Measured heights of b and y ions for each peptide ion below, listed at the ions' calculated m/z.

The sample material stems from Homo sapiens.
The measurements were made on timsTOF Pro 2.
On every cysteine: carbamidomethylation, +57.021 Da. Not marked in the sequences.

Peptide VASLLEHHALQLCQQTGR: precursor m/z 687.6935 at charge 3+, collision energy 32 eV
- 333.19 / 73.1 y3
- 371.23 / 53.7 b4
- 375.17 / 92.5 y6^2+
- 431.71 / 91.1 y7^2+
- 461.25 / 70.2 y4
- 479.76 / 100.0 b9^2+
- 484.31 / 92.5 b5
- 495.74 / 77.6 y8^2+
- 536.30 / 49.2 b10^2+
- 589.31 / 31.3 y5
- 600.33 / 77.6 b11^2+
- 656.33 / 46.3 y11^2+
- 656.87 / 35.8 b12^2+
- 724.86 / 80.6 y12^2+
- 749.34 / 17.9 y6
- 750.41 / 34.3 b7
- 789.38 / 59.7 y13^2+
- 845.93 / 56.7 y14^2+
- 862.42 / 16.4 y7
- 902.47 / 14.9 y15^2+
- 945.98 / 82.1 y16^2+
- 958.51 / 17.9 b9
- 981.50 / 82.1 y17^2+
- 990.48 / 17.9 y8
- 1071.59 / 74.6 b10
- 1103.56 / 32.8 y9
- 1174.60 / 14.9 y10
- 1311.66 / 32.8 y11

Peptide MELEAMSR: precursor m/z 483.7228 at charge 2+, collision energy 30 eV
- 262.15 / 44.1 y2
- 393.19 / 25.4 y3
- 464.23 / 63.6 y4
- 593.27 / 60.2 y5
- 706.36 / 100.0 y6
- 792.33 / 39.8 b7
- 835.40 / 20.3 y7

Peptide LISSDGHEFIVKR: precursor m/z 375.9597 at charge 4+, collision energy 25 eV
- 303.21 / 84.3 y2
- 402.28 / 100.0 y3
- 464.77 / 50.6 y7^2+
- 493.28 / 14.5 y8^2+
- 515.37 / 30.1 y4
- 550.80 / 85.5 y9^2+
- 637.83 / 13.3 y11^2+
- 662.43 / 73.5 y5
- 791.48 / 79.5 y6
- 928.54 / 13.3 y7
- 985.56 / 33.7 y8

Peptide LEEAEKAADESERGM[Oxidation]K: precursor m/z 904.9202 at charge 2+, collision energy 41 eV
- 351.17 / 100.0 y3
- 372.18 / 10.1 b3
- 443.21 / 48.7 b4
- 572.26 / 44.5 b5
- 636.31 / 8.4 y5
- 700.35 / 29.4 b6
- 723.35 / 8.4 y6
- 771.39 / 20.2 b7
- 842.43 / 29.4 b8
- 852.39 / 58.8 y7
- 957.45 / 27.7 b9
- 1038.45 / 9.2 y9
- 1109.49 / 9.2 y10
- 1237.58 / 9.2 y11
- 1302.57 / 27.7 b12
- 1458.67 / 9.2 b13

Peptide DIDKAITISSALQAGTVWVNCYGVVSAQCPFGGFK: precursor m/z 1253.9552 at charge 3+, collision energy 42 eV
- 652.35 / 64.7 y6
- 870.49 / 100.0 b8
- 940.43 / 98.0 y8
- 1038.48 / 58.8 y18^2+
- 1042.55 / 76.5 b20^2+
- 1122.57 / 52.9 b21^2+
- 1197.57 / 19.6 y11
- 1202.56 / 27.4 y22^2+
- 1204.10 / 68.6 b22^2+
- 1282.15 / 66.7 b24^2+
- 1402.17 / 43.1 y26^2+
- 1427.77 / 23.5 b14
- 1445.69 / 39.2 y27^2+
- 1516.73 / 21.6 y14
- 1552.75 / 39.2 y29^2+
- 1684.91 / 21.6 b17

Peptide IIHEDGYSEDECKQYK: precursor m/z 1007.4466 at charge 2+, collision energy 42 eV
- 310.18 / 100.0 y2
- 364.23 / 68.6 b3
- 438.23 / 36.3 y3
- 493.28 / 59.8 b4
- 566.33 / 47.1 y4
- 608.30 / 65.7 b5
- 665.33 / 11.8 b6
- 828.39 / 22.5 b7
- 855.40 / 9.8 y6
- 970.43 / 41.2 y7
- 1099.47 / 10.8 y8
- 1159.49 / 22.5 b10
- 1186.50 / 9.8 y9
- 1406.59 / 57.9 y11
- 1521.62 / 55.9 y12
- 1650.66 / 10.8 y13

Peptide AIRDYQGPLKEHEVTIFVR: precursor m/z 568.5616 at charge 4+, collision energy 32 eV
- 274.19 / 19.6 y2
- 421.26 / 100.0 y3
- 456.26 / 57.1 b4
- 500.78 / 25.9 y8^2+
- 534.34 / 52.7 y4
- 565.30 / 41.1 y9^2+
- 619.32 / 56.2 b5
- 635.39 / 88.4 y5
- 636.34 / 96.4 b11^2+
- 685.89 / 48.2 y11^2+
- 704.87 / 67.9 b12^2+
- 734.42 / 85.7 y12^2+
- 734.46 / 49.1 y6
- 747.38 / 69.6 b6
- 762.93 / 23.2 y13^2+
- 769.39 / 55.4 b13^2+
- 804.40 / 54.4 b7
- 863.50 / 22.3 y7
- 1000.56 / 34.8 y8
- 1014.54 / 50.9 b9
- 1129.60 / 33.0 y9
- 1257.69 / 47.3 y10
- 1271.67 / 56.2 b11

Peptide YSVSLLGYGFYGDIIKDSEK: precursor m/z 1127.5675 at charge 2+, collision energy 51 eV
- 478.21 / 100.0 y4
- 550.29 / 68.8 b5
- 606.31 / 45.9 y5
- 719.39 / 91.8 y6
- 720.39 / 39.4 b7
- 1004.53 / 49.2 y9
- 1371.68 / 70.5 y12
- 1535.74 / 73.8 b14
- 1591.76 / 19.7 y14